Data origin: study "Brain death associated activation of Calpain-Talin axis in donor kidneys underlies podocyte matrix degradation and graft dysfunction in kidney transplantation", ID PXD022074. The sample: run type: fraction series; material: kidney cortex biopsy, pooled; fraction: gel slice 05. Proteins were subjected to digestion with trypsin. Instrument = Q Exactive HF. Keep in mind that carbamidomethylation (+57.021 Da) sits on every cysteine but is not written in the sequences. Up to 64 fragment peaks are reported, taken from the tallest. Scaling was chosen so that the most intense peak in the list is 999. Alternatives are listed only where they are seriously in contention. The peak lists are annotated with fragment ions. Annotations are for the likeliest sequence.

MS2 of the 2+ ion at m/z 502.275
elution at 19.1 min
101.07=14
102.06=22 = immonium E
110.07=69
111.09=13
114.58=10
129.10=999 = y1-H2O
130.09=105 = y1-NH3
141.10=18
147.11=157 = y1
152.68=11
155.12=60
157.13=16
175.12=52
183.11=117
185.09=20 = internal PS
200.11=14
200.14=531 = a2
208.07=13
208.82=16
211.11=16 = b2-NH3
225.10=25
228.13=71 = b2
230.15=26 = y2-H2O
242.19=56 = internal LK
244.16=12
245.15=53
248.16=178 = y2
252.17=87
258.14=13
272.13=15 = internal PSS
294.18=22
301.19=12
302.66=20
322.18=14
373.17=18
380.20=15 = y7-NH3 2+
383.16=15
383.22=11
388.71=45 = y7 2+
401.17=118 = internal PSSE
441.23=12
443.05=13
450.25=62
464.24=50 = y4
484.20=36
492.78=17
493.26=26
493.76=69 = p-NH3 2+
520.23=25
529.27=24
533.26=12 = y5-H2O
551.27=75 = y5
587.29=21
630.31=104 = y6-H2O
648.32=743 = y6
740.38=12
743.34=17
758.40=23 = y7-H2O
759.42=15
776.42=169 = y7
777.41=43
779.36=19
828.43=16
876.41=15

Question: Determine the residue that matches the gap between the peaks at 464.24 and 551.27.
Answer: Peak-to-peak difference 87.03; matches serine (S), residue mass 87.03.

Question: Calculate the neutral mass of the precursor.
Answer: Taking the proton mass 1.00728 off the m/z and then multiplying by 2 gives 1002.535 Da.

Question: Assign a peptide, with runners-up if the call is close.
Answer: NLKPSSETK 99%

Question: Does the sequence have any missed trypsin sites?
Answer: The peptide contains none.

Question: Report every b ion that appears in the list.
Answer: b2.

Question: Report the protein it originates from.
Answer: WASH complex subunit 2A (WASHC2A, Q641Q2), residues 524 to 532; the same sequence is also encoded elsewhere (other genes: 1).

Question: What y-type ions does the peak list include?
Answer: y1, y2, y4, y5, y6 and y7.